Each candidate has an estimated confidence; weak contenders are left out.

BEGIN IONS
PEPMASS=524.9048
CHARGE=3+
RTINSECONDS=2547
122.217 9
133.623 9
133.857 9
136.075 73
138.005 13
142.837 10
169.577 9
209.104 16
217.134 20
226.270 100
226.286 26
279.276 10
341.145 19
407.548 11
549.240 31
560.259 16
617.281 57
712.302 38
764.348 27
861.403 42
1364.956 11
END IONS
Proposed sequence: AHPDQYPFGQC(+57.02)PR
P(correct): 99%
Other possibilities: none
Elemental formula: C69H97N21O20S
Theoretical neutral mass: 1571.6939 Da
Mass error: -0.9 ppm
Share of listed intensity explained: 57%
Bonds covered: 6 of 12
Species: Chlamydomonas reinhardtii
Precursor neutral mass: 1571.693 Da
Fragment ions: y4 560.26, y5 617.28, y6 764.35, y7 861.40, b2 209.10, b5 549.24, b6 712.30, internal PDQ 341.15, imm(Y) 136.08

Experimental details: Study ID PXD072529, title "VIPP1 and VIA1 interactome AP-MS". Species listed for the study: Synechocystis sp. PCC 6803 and Chlamydomonas reinhardtii. Recorded for this sample: extract: co-immunoprecipitation eluate, in-gel trypsin digest. The sample was digested using trypsin. Ion dissociation was performed by HCD.